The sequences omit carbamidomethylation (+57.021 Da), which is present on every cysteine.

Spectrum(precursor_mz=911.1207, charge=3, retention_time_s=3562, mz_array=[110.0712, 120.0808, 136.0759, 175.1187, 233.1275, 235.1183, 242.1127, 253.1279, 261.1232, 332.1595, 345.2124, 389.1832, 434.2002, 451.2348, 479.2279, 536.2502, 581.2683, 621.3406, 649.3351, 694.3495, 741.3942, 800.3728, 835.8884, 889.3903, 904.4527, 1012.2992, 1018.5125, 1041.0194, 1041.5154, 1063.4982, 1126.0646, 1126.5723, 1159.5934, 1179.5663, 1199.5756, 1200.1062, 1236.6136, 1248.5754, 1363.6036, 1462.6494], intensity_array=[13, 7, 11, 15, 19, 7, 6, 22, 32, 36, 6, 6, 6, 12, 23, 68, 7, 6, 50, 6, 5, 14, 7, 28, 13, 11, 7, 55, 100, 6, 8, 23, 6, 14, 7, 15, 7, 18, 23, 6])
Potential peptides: {"[Acetyl]-YGAFGLPITVAHVDGQTHMLFGSDR": "90%"}
Formula: C123H183N33O36S | Error: +6.5 ppm | Intensity explained: 41% | Bonds covered: 11 of 24 | From protein: Glutathione S-transferase kappa 1 (GSTK1, Q9Y2Q3) | Protein positions: 178-202
Peak labels:
110.0712,imm. H
120.0808,imm. F
136.0759,imm. Y
175.1187,y1
434.2002,y4
581.2683,y5
694.3495,y6
800.3728,y14++
835.8884,y15++
1041.0194,y19++
1041.5154,y19++ iso1
1063.4982,y9
1126.0646,y21++
1248.5754,y11
1363.6036,y12

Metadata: Species sampled: Homo sapiens. The digest was prepared with trypsin. Fragmented using HCD.